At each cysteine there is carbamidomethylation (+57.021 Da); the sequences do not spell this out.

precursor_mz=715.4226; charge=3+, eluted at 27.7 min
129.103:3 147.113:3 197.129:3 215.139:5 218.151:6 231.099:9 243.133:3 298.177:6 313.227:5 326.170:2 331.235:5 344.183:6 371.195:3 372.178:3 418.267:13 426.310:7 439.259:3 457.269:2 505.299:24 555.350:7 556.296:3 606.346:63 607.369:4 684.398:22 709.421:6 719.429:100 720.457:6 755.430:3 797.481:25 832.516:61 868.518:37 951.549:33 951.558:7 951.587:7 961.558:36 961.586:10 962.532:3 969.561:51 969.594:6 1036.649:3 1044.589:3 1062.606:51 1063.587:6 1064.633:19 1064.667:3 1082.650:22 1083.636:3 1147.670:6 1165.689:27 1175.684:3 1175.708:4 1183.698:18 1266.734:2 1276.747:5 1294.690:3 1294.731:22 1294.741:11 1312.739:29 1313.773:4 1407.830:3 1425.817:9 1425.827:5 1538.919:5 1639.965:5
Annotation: 129.10 y1-18, 147.11 y1, 197.13 TL-18 internal, 215.14 TL internal, 218.15 y2, 231.10 TE internal, 243.13 IE internal, 313.23 b3, 326.17 LTE-18 internal, 331.24 y3, 344.18 LTE internal, 372.18 IEE internal, 418.27 y4, 426.31 b4, 457.27 LTEI internal, 505.30 y5, 555.35 b5, 606.35 y6, 684.40 b6, 709.42 precursor-18^3, 719.43 y7, 797.48 b7, 832.52 y8, 868.52 b8, 951.55 b9-18, 961.56 y9, 969.56 b9, 1044.59 y10-18, 1062.61 y10, 1064.63 b10-18, 1082.65 b10, 1165.69 b11-18, 1175.68 y11, 1183.70 b11, 1276.75 y12, 1294.73 b12-18, 1312.74 b12, 1407.83 b13-18, 1425.82 b13, 1538.92 b14, 1639.97 b15
Shortlist:
1) KAIIEEIATLTEIITSSLAK, 99%
Modifications: none
Chemical formula: C96H170N22O32
Calculated mass: 2143.2352 Da
Explained intensity: 87%
Backbone bonds with an ion: 17 of 19
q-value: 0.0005
Order not shown by the fragments: K1-I3

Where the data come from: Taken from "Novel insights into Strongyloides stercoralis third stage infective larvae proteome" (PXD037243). Sample from Strongyloides stercoralis. Sample details: material: infective third-stage larvae (iL3); time: 3 days agar plate culture; extract: RapiGest SF in TEAB lysate, tryptic digest. The proteins underwent trypsin digestion. These spectra were measured on TripleTOF 5600.